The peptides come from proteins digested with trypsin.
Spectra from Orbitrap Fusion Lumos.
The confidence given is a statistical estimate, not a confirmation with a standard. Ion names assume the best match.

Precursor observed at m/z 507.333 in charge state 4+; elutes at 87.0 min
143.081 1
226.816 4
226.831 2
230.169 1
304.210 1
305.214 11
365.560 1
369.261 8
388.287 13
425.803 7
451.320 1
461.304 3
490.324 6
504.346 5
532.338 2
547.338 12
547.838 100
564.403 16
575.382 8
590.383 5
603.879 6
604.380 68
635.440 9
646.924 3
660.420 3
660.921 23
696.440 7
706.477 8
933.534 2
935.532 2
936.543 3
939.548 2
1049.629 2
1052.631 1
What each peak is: 143.081 -> AA internal; 305.214 -> whole tag; 369.261 -> b1++; 425.803 -> b2++; 490.324 -> b3++; 504.346 -> AK[TMTpro] internal; 547.838 -> b4++; 564.403 -> y2+; 575.382 -> AAK[TMTpro] internal; 604.380 -> b5++; 635.440 -> y3+; 660.921 -> b6++; 696.440 -> b7++; 706.477 -> y4+
Matches:
* [TMTpro]-K[TMTpro]LEDLLAAK[TMTpro]L	confident, 99%
Chemical formula: C75[13C]21H167N15[15N]6O24; Theoretical neutral mass: 2025.3019 Da; Backbone bonds with an ion: 8 of 9; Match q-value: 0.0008; Neutral mass: 2025.303 Da